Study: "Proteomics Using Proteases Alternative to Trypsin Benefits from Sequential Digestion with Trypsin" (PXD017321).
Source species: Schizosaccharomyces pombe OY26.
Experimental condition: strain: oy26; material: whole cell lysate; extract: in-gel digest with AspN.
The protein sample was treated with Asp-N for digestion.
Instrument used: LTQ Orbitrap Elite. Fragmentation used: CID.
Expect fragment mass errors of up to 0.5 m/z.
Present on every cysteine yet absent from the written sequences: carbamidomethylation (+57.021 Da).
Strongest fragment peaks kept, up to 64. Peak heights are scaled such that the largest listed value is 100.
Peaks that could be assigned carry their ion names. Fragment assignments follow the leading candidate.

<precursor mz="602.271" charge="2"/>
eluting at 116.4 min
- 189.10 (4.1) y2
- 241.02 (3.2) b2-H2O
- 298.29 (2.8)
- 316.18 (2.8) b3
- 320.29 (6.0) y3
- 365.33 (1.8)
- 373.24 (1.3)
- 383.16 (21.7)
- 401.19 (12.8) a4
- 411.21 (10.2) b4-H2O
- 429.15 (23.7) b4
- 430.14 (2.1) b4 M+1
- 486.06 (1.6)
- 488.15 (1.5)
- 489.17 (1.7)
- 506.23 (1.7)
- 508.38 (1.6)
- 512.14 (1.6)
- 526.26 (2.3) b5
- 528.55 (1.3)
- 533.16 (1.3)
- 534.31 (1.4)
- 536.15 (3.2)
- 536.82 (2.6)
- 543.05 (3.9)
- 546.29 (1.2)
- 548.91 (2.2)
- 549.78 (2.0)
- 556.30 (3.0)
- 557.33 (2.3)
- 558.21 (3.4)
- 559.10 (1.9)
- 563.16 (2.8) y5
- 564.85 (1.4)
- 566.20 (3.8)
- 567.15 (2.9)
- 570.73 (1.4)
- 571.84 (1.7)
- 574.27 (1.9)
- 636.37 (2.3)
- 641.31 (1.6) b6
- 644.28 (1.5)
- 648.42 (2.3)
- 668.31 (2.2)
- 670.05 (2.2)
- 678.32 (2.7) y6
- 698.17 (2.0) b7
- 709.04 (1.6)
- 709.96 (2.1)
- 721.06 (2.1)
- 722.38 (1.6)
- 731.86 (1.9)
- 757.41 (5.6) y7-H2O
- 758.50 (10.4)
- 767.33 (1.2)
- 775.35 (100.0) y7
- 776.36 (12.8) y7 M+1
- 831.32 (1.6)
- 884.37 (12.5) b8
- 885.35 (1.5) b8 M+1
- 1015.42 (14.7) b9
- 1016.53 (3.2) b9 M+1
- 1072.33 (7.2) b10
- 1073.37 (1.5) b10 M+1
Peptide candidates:
  EEGIPDGWMGL, probability 0.99
Mods: none
Matched intensity: 68%
Cleavages seen: 8 of 10
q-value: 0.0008
Specificity: one end was not made by the enzyme